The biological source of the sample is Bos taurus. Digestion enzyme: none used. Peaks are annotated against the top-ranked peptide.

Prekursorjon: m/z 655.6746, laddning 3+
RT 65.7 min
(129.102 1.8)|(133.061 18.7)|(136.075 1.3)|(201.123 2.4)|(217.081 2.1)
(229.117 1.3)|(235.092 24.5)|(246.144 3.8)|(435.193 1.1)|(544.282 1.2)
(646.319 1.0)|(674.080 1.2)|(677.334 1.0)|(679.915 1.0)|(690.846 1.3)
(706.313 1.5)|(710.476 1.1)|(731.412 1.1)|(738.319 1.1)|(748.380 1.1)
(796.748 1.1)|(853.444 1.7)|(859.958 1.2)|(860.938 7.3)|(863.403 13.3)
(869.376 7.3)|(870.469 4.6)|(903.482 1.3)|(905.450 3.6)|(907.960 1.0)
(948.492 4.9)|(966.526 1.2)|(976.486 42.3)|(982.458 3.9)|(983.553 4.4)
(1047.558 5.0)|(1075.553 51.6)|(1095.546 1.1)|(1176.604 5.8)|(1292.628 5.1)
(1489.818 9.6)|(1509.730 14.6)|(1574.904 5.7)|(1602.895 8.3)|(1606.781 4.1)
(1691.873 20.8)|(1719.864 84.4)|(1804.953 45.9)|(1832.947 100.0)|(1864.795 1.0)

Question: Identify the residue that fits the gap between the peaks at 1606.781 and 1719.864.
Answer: Gap 113.083: leucine or isoleucine (L/I), residue mass 113.084.

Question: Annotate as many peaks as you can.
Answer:
  133.061 y_1 +N
  246.144 y_2 +I
  870.469 y_7
  983.553 y_8 +I
  706.313 b_6
  869.376 b_7 +Y
  435.193 b_7++
  982.458 b_8 +I
  1095.546 b_9 +I
  690.846 b_11++ +ER
  1509.730 b_12 +E
  1606.781 b_13 +P
  1719.864 b_14 +L
  1832.947 b_15 +I
  229.117 y_2-NH3
  853.444 y_7-NH3
  966.526 y_8-NH3
  1691.873 a_14
  1804.953 a_15
  136.075 immonium Y

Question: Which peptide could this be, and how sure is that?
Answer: DDARTFYIIEREPLIN
Probability correct: 0.99
Next best: nothing close